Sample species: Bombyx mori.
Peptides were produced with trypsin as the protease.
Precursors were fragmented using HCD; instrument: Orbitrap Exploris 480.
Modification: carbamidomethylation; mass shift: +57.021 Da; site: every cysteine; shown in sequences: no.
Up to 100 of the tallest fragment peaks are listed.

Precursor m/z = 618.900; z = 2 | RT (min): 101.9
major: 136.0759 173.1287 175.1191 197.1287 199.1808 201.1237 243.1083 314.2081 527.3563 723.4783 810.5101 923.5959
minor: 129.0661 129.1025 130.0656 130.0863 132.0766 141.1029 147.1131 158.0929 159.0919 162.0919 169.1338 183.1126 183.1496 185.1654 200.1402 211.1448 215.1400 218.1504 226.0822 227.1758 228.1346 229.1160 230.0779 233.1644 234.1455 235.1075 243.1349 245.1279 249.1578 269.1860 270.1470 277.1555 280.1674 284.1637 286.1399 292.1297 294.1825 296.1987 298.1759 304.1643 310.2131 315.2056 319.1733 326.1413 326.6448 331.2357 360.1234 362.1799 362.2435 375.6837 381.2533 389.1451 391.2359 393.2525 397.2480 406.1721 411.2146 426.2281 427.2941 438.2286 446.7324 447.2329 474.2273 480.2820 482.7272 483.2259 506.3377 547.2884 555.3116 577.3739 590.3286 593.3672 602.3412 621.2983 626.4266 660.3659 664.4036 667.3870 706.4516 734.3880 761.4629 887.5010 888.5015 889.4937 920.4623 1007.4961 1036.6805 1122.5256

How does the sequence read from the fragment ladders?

A precursor at m/z 618.900 with charge 2+ means a neutral mass of 1235.785 Da.

With water plus a proton (19.018) as the starting point, the y ladder from the C-terminus reads:
y1 147.1131: +128.0953 = K
y2 218.1504: +71.0373 = A
y3 331.2357: +113.0853 = L/I
y5 527.3563: +196.1206 = a gap that may be P + V (this step gives no order)
y6 626.4266: +99.0703 = V
y7 723.4783: +97.0517 = P
y8 810.5101: +87.0318 = S
y9 923.5959: +113.0858 = L/I
y10 1036.6805: +113.0846 = L/I
Step from the final y ion to the whole peptide (MH+): 200.11 = a gap that may be L/I + S, or T + V (this step gives no order)

b series, N-terminal residue first, counted from a proton (1.007):
b2 201.1237: +200.1164 = a gap that may be L/I + S, or T + V (this step gives no order)
b3 314.2081: +113.0844 = L/I
b4 427.2941: +113.0860 = L/I

Reading, N- to C-terminus: <200.1164>LLSPV<196.1206>LAK (unresolved stretches are given as masses). Read L as L or I.

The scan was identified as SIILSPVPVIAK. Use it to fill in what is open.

200.1164 = SI (calculated 200.116)
196.1206 = PV (calculated 196.121)
Total: 1235.785 Da calculated, 1235.785 Da from the precursor.

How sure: 0.99
Fragment ions: [(129.1025, "y1-H2O"), (130.0863, "y1-NH3"), (147.1131, "y1"), (169.1338, "internal PV-CO"), (173.1287, "a2"), (183.1126, "b2-H2O"), (197.1287, "internal PV"), (199.1808, "internal II-CO"), (200.1402, "y2-H2O"), (201.1237, "b2"), (218.1504, "y2"), (227.1758, "internal II"), (280.1674, "internal LSP-H2O"), (284.1637, "internal SPV"), (294.1825, "internal PVP"), (296.1987, "b3-H2O"), (298.1759, "internal LSP"), (310.2131, "internal PVI"), (314.2081, "b3"), (331.2357, "y3"), (362.2435, "y7^2+"), (381.2533, "internal PVIA"), (393.2525, "internal PVPV"), (397.2480, "y8-NH3^2+"), (427.2941, "b4"), (506.3377, "internal PVPVI"), (527.3563, "y5"), (577.3739, "internal PVPVIA"), (593.3672, "b6-H2O"), (626.4266, "y6"), (706.4516, "y7-NH3"), (723.4783, "y7"), (810.5101, "y8"), (923.5959, "y9"), (1036.6805, "y10")]